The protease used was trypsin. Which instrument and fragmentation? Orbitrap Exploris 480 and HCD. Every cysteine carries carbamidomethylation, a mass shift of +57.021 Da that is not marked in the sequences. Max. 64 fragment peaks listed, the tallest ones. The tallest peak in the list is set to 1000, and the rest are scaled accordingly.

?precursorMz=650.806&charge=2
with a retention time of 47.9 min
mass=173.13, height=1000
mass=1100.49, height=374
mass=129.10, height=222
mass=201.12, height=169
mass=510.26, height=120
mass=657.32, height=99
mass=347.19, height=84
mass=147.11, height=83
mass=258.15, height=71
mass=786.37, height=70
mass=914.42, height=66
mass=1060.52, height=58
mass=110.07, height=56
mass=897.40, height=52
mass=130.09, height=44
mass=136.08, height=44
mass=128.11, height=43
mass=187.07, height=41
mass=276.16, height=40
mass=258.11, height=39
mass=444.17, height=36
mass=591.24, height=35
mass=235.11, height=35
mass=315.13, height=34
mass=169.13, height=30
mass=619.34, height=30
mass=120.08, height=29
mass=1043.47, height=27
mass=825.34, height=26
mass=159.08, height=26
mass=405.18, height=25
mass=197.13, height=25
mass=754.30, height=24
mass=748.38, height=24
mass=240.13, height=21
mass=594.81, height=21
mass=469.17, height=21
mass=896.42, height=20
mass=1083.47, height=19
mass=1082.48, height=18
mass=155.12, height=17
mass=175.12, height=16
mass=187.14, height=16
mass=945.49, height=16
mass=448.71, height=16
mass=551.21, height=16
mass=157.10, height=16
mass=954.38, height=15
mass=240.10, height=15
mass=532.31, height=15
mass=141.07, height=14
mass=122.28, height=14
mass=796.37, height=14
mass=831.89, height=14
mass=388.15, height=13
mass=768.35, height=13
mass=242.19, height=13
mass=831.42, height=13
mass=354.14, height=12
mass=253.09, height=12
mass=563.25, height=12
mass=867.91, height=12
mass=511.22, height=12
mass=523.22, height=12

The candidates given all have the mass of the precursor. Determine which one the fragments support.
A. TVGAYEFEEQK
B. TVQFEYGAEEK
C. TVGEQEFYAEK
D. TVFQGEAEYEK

Best fit: C
How many b and y ions does each candidate match? 7 for A, 6 for B, 11 for C and 5 for D.

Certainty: confident, 99%
Peak annotations:
- y1+ +K, 147.11
- y2+ +E, 276.16
- y3+ +A, 347.19
- y4+ +Y, 510.26
- y5+ +F, 657.32
- y6+ +E, 786.37
- y7+ +Q, 914.42
- y8+ +E, 1043.47
- y9+ +G, 1100.49
- b2+ +TV, 201.12
- b3+ +G, 258.15
- y1-H2O+, 129.10
- y1-NH3+, 130.09
- y6-H2O+, 768.35
- y7-H2O+, 896.42
- y7-NH3+, 897.40
- y7-H2O++, 448.71
- y9-H2O+, 1082.48
- y9-NH3+, 1083.47
- b3-H2O+, 240.13
- a2+, 173.13
- VG internal, 157.10
- GE-CO internal, 159.08
- GE internal, 187.07
- YA internal, 235.11
- EQ-H2O internal, 240.10
- EQ internal, 258.11
- GEQ internal, 315.13
- QEF internal, 405.18
- GEQE internal, 444.17
- EFYA internal, 511.22
- imm(F), 120.08
- imm(Y), 136.08